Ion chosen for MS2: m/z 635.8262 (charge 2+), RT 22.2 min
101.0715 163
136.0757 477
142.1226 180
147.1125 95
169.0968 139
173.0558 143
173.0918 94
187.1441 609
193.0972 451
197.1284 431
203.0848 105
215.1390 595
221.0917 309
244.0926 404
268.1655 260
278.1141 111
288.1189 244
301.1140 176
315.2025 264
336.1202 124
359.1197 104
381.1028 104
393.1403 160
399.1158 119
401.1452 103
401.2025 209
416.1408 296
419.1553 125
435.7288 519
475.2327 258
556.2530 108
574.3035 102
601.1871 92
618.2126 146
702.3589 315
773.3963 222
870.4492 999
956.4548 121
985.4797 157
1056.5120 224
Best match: LTADPAGAVC[Carbamidomethyl]PAK
Reliability: very strong
Also possible: none
Chemical formula: C54H91N15O18S
Error: -0.7 ppm
Matched intensity: 61%
Backbone bonds with an ion: 9 of 12
From protein: Glucan 1,4-beta-glucosidase (CCNA_00839, A0A0H3C7X7)
Position in protein: 812-824
Peak identities: 147.1125 = y1; 169.0968 = int PA; 173.0918 = int TA; 187.1441 = a2; 197.1284 = b2-H2O; 215.1390 = b2; 268.1655 = b3-H2O; 288.1189 = int TAD; 315.2025 = y3; 401.2025 = b4; 435.7288 = y9 2+; 475.2327 = y4; 556.2530 = int PAGAVC[Carbamidomethyl]; 574.3035 = y5; 702.3589 = y7; 773.3963 = y8; 870.4492 = y9; 956.4548 = b10; 985.4797 = y10; 1056.5120 = y11

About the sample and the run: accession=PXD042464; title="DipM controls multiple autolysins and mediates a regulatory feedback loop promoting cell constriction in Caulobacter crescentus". This one is from Caulobacter vibrioides. Recorded for this sample: strain: NA1000 derivative; material: cells; extract: anti-FLAG co-immunoprecipitation after formaldehyde crosslinking. Cleaved with trypsin. MS/MS on Q Exactive Plus, fragmentation by HCD.